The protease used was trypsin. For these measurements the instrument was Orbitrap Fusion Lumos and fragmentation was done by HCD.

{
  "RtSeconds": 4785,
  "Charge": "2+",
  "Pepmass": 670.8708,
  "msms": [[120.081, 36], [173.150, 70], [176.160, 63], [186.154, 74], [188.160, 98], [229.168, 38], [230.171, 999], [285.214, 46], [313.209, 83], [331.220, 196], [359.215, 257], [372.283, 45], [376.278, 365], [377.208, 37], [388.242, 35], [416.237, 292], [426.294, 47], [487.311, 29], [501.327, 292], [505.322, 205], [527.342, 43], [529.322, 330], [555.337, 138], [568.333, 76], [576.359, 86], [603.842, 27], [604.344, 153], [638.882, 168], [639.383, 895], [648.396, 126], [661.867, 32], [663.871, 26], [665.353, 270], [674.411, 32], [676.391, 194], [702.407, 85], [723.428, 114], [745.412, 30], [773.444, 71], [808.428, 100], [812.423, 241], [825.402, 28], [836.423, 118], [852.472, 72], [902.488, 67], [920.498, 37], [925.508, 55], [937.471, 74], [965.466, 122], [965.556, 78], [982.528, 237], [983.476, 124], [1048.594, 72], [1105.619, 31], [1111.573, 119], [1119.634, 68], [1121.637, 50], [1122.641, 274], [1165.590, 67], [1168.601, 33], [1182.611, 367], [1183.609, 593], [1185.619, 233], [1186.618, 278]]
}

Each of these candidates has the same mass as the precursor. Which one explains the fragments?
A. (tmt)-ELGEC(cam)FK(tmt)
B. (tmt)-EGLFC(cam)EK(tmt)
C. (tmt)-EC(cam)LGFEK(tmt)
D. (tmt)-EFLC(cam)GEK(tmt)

Answer: B ((tmt)-EGLFC(cam)EK(tmt)).

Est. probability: 99%
Explained peaks:
- y1, 376.278
- y2, 505.322
- y3, 665.353
- y4, 812.423
- y5, 925.508
- y6, 982.528
- b1, 359.215
- b2, 416.237
- b3, 529.322
- b4, 676.391
- b5, 836.423
- b6, 965.466
- y2-H2O, 487.311
- a1, 331.220
- a2, 388.242
- a3, 501.327
- a4, 648.396
- a5, 808.428
- a6, 937.471
- parent-H2O^2, 661.867
- immonium F, 120.081
- whole tag, 230.171
Probably mixed in: (tmt)-M(ox)LEFAEK(tmt) (2+), giving y3 576.359, y4 723.428, y5 852.472, y6 965.556